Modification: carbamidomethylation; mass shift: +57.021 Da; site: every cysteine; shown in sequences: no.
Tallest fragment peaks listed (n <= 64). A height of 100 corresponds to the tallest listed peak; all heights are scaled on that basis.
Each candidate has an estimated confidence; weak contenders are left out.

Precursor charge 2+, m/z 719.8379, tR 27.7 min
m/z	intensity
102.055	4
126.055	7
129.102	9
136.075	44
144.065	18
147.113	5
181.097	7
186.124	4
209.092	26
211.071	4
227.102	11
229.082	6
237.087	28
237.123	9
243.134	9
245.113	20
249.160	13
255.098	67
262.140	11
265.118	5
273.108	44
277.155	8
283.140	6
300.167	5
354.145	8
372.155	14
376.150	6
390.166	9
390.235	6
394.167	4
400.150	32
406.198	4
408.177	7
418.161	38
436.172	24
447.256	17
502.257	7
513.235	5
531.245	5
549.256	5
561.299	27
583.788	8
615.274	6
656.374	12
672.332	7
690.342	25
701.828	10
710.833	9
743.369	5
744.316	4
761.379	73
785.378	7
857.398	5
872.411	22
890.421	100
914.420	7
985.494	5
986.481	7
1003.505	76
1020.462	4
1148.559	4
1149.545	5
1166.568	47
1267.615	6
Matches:
  (ac)-ETYLEAENGKDK (0.90)
PTMs: acetylation on the N-terminus | Formula: C61H95N15O25 | Calculated monoisotopic mass: 1437.6624 Da | Intensity explained: 79% | Cleavages seen: 11 of 11 | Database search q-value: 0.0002 | Observed mass: 1437.661 Da | Residues the ladder does not order: none
Fragment assignments:
| m/z | ion |
|---|---|
| 102.06 | imm(E) |
| 129.10 | y1-H2O |
| 136.08 | imm(Y) |
| 144.07 | a1 |
| 147.11 | y1 |
| 186.12 | GK internal |
| 237.12 | TY-CO internal |
| 243.13 | LE internal |
| 245.11 | a2 |
| 249.16 | YL-CO internal |
| 255.10 | b2-H2O |
| 262.14 | y2 |
| 265.12 | TY internal |
| 273.11 | b2 |
| 277.16 | YL internal |
| 300.17 | NGK internal |
| 372.16 | AENG internal |
| 390.24 | y3 |
| 406.20 | YLE internal |
| 408.18 | a3 |
| 418.16 | b3-H2O |
| 436.17 | b3 |
| 447.26 | y4 |
| 502.26 | y9++ |
| 531.25 | b4-H2O |
| 549.26 | b4 |
| 561.30 | y5 |
| 583.79 | y10++ |
| 672.33 | y6-H2O |
| 690.34 | y6 |
| 710.83 | p-H2O++ |
| 743.37 | y7-H2O |
| 761.38 | y7 |
| 872.41 | y8-H2O |
| 890.42 | y8 |
| 985.49 | y9-H2O |
| 986.48 | y9-NH3 |
| 1003.51 | y9 |
| 1148.56 | y10-H2O |
| 1149.55 | y10-NH3 |
| 1166.57 | y10 |
| 1267.62 | y11 |

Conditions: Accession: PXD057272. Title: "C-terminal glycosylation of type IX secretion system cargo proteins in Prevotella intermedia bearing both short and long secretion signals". Sample organism: Prevotella intermedia ATCC 25611 = DSM 20706. The protease here was trypsin. For these measurements the instrument was Orbitrap Fusion Lumos.